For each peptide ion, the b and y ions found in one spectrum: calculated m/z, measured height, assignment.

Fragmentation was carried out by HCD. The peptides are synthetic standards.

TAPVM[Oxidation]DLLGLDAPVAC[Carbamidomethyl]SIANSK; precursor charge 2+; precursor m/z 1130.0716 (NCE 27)
234.145 | 7 <y2>
348.188 | 8 <y3>
419.225 | 24 <y4>
619.341 | 9 <y6>
631.276 | 8 <b6>
744.360 | 11 <b7>
779.372 | 11 <y7>
850.409 | 17 <y8>
857.444 | 14 <b8>
914.465 | 12 <b9>
1027.549 | 11 <b10>
1046.530 | 62 <y10>
1117.567 | 39 <y11>
1142.576 | 6 <b11>
1213.613 | 6 <b12>
1232.594 | 66 <y12>
1345.678 | 18 <y13>
1402.699 | 100 <y14>
1515.784 | 27 <y15>
1628.868 | 6 <y16>
1743.895 | 6 <y17>

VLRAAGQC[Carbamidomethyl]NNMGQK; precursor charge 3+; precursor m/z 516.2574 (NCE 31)
147.113 | 38 <y1>
213.160 | 11 <b2>
256.171 | 3 <b5++>
275.171 | 8 <y2>
332.193 | 57 <y3>
348.711 | 29 <b7++>
369.261 | 16 <b3>
426.179 | 15 <y7++>
428.727 | 13 <b8++>
440.298 | 9 <b4>
463.233 | 41 <y4>
485.748 | 6 <b9++>
511.335 | 45 <b5>
542.769 | 13 <b10++>
568.357 | 59 <b6>
577.276 | 43 <y5>
608.290 | 11 <b11++>
667.806 | 33 <y12++>
691.319 | 76 <y6>
696.415 | 100 <b7>
724.348 | 27 <y13++>
851.350 | 58 <y7>
856.446 | 14 <b8>
970.489 | 6 <b9>
1084.532 | 6 <b10>

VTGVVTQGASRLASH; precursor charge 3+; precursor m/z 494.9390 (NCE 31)
156.077 | 55 <y1>
201.123 | 64 <b2>
214.119 | 1 <y4++>
243.109 | 25 <y2>
258.145 | 32 <b3>
292.169 | 1 <y5++>
314.146 | 8 <y3>
357.213 | 23 <b4>
371.204 | 1 <y7++>
399.714 | 7 <y8++>
427.230 | 4 <y4>
463.744 | 21 <y9++>
514.268 | 82 <y10++>
563.802 | 89 <y11++>
583.331 | 4 <y5>
613.336 | 14 <y12++>
641.847 | 100 <y13++>
670.363 | 11 <y6>
692.371 | 48 <y14++>
741.400 | 7 <y7>
742.409 | 3 <b8>
798.422 | 43 <y8>
926.480 | 18 <y9>
1027.528 | 20 <y10>
1126.596 | 4 <y11>

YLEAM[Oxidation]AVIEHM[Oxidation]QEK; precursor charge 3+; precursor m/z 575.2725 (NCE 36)
147.113 | 49 <y1>
276.155 | 8 <y2>
277.155 | 65 <b2>
406.197 | 9 <b3>
465.721 | 12 <y7++>
515.255 | 13 <y8++>
550.774 | 14 <y9++>
551.249 | 49 <y4>
587.284 | 8 <b10++>
688.308 | 68 <y5>
724.331 | 12 <y12++>
817.351 | 55 <y6>
930.435 | 100 <y7>
1029.503 | 45 <y8>
1100.541 | 48 <y9>

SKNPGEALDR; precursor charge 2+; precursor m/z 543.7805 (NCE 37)
175.119 | 21 <y1>
216.134 | 34 <b2>
290.146 | 2 <y2>
330.177 | 21 <b3>
379.196 | 14 <y7++>
403.230 | 5 <y3>
436.217 | 2 <y8++>
474.267 | 12 <y4>
500.265 | 1 <y9++>
603.310 | 4 <y5>
660.331 | 15 <y6>
757.384 | 100 <y7>
871.427 | 38 <y8>

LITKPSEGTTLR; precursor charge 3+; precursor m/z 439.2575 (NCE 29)
175.119 | 3 <y1>
195.129 | 1 <y3++>
227.175 | 8 <b2>
245.653 | 1 <y4++>
288.203 | 2 <y2>
328.223 | 1 <b3>
389.251 | 5 <y3>
430.727 | 34 <y8++>
490.298 | 3 <y4>
494.775 | 13 <y9++>
545.299 | 12 <y10++>
547.320 | 13 <y5>
601.841 | 10 <y11++>
676.362 | 5 <y6>
763.394 | 10 <y7>
860.447 | 100 <y8>
988.542 | 2 <y9>